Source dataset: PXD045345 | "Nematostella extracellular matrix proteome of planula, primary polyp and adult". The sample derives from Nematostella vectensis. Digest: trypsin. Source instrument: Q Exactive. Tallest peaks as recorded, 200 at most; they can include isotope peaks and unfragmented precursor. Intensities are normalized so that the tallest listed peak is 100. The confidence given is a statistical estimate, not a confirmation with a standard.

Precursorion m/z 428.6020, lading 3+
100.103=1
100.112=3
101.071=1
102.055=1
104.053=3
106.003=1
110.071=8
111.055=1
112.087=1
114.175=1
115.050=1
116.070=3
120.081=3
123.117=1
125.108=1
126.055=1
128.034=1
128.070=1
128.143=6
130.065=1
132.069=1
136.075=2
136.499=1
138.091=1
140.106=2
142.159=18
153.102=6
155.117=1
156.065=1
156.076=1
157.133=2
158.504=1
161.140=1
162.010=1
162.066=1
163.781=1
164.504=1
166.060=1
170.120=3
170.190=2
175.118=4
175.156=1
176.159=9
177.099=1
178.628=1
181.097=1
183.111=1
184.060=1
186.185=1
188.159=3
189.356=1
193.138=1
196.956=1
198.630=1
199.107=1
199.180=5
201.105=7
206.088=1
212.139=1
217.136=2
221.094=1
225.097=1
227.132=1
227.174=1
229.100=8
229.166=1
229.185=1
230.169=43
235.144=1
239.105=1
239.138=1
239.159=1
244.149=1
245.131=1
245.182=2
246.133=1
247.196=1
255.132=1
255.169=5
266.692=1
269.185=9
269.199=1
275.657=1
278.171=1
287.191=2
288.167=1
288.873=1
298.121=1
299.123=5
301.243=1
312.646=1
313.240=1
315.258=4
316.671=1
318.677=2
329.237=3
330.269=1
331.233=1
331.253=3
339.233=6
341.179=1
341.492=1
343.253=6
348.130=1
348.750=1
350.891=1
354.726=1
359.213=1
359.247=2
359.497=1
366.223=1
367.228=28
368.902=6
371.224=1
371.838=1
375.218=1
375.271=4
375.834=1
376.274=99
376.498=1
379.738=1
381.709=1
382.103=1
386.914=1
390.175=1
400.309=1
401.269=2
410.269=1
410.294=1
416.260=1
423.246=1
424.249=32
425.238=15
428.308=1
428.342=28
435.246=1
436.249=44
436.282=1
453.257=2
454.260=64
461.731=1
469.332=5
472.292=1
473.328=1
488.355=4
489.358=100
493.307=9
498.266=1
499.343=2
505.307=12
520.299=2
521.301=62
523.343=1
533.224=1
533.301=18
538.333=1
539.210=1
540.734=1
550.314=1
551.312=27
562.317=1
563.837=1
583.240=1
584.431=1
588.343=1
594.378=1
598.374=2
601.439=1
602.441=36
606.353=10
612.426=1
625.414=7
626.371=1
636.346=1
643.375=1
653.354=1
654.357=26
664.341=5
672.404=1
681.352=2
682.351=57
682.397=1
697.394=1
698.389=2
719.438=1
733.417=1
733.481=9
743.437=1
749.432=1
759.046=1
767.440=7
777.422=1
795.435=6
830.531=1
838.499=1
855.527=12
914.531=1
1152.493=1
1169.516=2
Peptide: [TMT6plex]-HSPMIIK[TMT6plex] (0.99)
Chemical formula: C53[13C]8H104N12[15N]2O13S; Calculated mass: 1282.7837 Da; Error: +0.4 ppm; Intensity explained: 60%; From protein: FAD dependent oxidoreductase domain-containing protein (NEMVEDRAFT_v1g242490, A7S302); Taxon: Nematostella vectensis; Neutral mass: 1282.784 Da
Explained peaks: 104.053 is Imm-M, 110.071 is Imm-H, 199.180 is int II-CO, 201.105 is int PM-CO, 217.136 is int MI-CO, 227.174 is int II, 229.100 is int PM, 230.169 is whole tag, 245.131 is int MI, 245.182 is y2²⁺, 339.233 is a1, 359.247 is y1-NH3, 367.228 is b1, 376.274 is y1, 436.249 is b2-H2O, 454.260 is b2, 489.358 is y2, 533.301 is b3-H2O, 551.312 is b3, 584.431 is y3-H2O, 602.441 is y3, 654.357 is a4, 664.341 is b4-H2O, 682.351 is b4, 733.481 is y4, 767.440 is a5, 777.422 is b5-H2O, 795.435 is b5, 830.531 is y5